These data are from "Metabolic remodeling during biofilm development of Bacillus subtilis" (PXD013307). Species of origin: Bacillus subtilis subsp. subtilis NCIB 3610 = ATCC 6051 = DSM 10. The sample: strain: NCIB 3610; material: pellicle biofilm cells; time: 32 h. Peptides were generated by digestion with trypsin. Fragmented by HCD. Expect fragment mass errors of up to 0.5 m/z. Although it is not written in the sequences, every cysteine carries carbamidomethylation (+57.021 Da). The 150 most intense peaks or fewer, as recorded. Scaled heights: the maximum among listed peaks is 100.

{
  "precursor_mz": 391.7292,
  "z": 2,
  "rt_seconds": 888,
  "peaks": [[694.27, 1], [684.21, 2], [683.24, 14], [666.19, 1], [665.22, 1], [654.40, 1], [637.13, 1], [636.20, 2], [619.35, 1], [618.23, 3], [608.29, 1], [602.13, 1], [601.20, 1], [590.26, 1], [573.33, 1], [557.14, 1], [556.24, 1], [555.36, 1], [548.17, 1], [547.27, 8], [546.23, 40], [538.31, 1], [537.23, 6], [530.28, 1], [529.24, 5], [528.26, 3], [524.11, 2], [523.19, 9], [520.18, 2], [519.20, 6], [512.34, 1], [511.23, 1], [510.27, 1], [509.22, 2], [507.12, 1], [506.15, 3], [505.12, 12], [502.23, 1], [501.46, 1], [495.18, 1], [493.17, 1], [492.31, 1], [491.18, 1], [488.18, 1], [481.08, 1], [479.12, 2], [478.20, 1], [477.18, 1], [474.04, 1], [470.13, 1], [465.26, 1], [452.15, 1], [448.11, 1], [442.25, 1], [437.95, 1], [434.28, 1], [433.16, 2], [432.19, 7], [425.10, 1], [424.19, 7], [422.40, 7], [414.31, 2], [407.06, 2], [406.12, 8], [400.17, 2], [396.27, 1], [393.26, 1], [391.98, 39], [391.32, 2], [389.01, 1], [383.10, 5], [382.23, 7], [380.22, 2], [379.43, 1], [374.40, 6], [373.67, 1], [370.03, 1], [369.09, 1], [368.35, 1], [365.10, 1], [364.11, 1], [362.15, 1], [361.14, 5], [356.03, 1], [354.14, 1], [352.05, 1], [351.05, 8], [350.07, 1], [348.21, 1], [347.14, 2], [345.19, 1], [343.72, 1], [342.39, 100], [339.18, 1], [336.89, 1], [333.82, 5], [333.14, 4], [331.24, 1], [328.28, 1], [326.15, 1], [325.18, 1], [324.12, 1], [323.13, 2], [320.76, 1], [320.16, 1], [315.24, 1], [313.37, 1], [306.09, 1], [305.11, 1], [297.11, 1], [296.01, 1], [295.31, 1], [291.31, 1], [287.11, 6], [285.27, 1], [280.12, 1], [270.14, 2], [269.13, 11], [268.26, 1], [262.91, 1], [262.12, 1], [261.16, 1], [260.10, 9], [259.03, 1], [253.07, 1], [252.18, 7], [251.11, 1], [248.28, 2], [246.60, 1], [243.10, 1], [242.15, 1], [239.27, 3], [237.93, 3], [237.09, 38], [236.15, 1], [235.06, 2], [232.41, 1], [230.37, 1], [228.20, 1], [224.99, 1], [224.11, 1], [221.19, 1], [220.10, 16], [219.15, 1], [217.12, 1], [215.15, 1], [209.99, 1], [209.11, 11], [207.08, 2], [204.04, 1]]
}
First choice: VHNATIK
Confidence: firm, 99%
Mods: none; Formula: C34H59N11O10; Theoretical neutral mass: 781.4446 Da; Mass error: -1.0 ppm; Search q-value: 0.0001; From protein: Small ribosomal subunit protein bS20 (rpsT, P21477); Protein positions: 19-25; Organism: Bacillus subtilis
Annotation:
260.10  y2+
361.14  y3+
432.19  y4+
546.23  y5+
683.24  y6+
342.39  y6++
237.09  b2+
351.05  b3+
523.19  b5+
528.26  y5-H2O+
529.24  y5-NH3+
505.12  b5-H2O+
618.23  b6-H2O+
209.11  a2+
323.13  a3+
352.05  b3+ isotope
362.15  y3+ isotope
433.16  y4+ isotope
524.11  b5+ isotope
530.28  y5-NH3+ isotope
547.27  y5+ isotope
619.35  b6-H2O+ isotope
684.21  y6+ isotope